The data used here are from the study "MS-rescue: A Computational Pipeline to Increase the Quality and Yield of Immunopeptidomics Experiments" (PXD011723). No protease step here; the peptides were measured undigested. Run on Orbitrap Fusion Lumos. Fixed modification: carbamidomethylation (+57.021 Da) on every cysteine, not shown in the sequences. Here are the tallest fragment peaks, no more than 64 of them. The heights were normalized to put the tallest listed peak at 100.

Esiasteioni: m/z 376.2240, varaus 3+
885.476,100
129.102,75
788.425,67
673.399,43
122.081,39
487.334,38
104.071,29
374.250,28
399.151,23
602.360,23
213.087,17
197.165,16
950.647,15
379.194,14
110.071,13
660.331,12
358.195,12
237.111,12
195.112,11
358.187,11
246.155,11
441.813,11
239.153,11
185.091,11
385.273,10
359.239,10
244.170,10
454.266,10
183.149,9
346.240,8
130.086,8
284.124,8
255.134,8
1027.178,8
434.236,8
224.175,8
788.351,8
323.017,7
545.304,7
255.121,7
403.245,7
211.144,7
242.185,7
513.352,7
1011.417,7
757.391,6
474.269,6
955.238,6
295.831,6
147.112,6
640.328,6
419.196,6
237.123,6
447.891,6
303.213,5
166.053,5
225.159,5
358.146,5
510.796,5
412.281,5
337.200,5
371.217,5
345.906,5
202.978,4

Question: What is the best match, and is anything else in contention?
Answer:
1. KLPDADLARK 0.99

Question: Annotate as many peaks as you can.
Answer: 147.112: y1; 303.213: y2; 374.250: y3; 487.334: y4; 244.170: y4^2+; 602.360: y5; 673.399: y6; 337.200: y6^2+; 788.425: y7; 885.476: y8; 295.831: y8^3+; 242.185: b2; 454.266: b4; 640.328: b6; 129.102: y1-H2O; 130.086: y1-NH3; 434.236: y8-H2O^2+; 224.175: b2-H2O; 225.159: b2-NH3; 183.149: LP-CO internal; 185.091: PD-CO internal; 211.144: LP internal; 213.087: PD internal; 284.124: PDA internal; 399.151: PDAD internal